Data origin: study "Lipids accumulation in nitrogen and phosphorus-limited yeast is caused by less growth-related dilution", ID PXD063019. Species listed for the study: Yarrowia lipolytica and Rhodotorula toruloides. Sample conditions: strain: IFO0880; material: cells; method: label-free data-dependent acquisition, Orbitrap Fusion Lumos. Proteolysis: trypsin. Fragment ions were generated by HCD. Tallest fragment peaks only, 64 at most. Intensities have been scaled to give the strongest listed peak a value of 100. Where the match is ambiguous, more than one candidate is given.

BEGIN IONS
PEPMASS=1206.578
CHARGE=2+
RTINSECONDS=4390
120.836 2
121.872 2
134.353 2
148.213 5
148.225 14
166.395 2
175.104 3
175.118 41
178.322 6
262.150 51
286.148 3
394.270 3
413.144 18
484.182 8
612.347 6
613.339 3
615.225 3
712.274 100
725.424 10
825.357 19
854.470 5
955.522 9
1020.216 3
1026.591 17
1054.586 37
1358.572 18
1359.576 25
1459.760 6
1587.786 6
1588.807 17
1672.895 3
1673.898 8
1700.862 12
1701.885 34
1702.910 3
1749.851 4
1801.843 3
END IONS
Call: RENIVIETVPGSYELPMAC[Trioxidation]SR
Conf.: 85%
Other candidates: something else, 15%
Formula: C101H166N28O36S2
Monoisotopic mass: 2411.1461 Da
Precursor neutral mass: 2411.141 Da
Residues the ladder does not order: R1-E2, N3-V5, P10-E14
Assignments:
175.118 → y1
262.150 → y2
286.148 → b2
413.144 → y3
484.182 → y4
612.347 → b5
615.225 → y5
712.274 → y6
725.424 → b6
825.357 → y7
854.470 → b7
955.522 → b8
1026.591 → a9
1054.586 → b9
1358.572 → y12
1359.576 → y12 M+1
1587.786 → b14
1672.895 → a15
1700.862 → b15